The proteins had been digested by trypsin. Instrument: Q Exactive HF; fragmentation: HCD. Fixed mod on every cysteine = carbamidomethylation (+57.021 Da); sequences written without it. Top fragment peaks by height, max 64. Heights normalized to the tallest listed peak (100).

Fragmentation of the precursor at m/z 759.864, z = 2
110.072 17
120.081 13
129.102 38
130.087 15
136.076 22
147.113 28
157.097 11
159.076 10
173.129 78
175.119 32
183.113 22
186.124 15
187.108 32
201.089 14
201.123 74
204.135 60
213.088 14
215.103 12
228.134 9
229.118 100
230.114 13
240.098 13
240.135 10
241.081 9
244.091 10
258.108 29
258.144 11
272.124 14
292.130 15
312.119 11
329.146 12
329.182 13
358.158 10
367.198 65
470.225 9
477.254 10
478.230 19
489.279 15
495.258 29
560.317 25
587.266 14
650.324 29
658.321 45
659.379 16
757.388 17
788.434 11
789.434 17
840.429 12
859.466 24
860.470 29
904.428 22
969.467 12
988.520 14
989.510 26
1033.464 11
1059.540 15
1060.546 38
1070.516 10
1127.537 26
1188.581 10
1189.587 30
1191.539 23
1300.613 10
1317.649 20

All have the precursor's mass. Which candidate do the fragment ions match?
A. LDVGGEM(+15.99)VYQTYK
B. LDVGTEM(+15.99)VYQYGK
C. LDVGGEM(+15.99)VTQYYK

B = LDVGTEM(+15.99)VYQYGK.

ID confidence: very high, 99%
Marked peaks: 129.102 = y1-H2O; 130.087 = y1-NH3; 136.076 = Imm-Y; 147.113 = y1; 157.097 = internal VG; 159.076 = internal GT; 186.124 = y2-H2O; 187.108 = y2-NH3; 201.123 = a2; 204.135 = y2; 215.103 = internal DV; 229.118 = b2; 240.135 = internal VGT-H2O; 258.144 = internal VGT; 272.124 = internal DVG; 292.130 = internal YQ; 367.198 = y3; 478.230 = y4-NH3; 495.258 = y4; 587.266 = y10-H2O^2; 658.321 = y5; 757.388 = y6; 840.429 = y7-CH4SO; 904.428 = y7; 969.467 = y8-CH4SO; 1033.464 = y8; 1070.516 = y9-CH4SO; 1127.537 = y10-CH4SO; 1191.539 = y10